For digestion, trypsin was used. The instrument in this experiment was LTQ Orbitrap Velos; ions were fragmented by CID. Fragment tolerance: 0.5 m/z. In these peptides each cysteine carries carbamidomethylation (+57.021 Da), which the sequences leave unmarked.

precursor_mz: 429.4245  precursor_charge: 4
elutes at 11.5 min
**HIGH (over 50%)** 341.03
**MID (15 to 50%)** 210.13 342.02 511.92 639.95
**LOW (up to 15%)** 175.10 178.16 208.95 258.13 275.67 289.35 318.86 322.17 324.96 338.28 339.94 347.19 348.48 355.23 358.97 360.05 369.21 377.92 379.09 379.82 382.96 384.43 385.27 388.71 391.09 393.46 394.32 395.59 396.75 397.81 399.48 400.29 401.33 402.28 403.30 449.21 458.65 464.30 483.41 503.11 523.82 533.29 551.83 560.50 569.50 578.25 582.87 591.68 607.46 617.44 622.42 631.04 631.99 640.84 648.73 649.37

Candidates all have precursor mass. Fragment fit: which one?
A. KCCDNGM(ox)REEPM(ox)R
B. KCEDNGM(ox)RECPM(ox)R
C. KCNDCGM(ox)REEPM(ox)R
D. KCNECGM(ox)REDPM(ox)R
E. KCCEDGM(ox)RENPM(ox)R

Select E (KCCEDGM(ox)RENPM(ox)R).

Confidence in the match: very high, 99%
Fragment assignments:
ion	m/z
y3++	210.13
y7++	483.41
y8++	511.92
b10-H2O++	639.95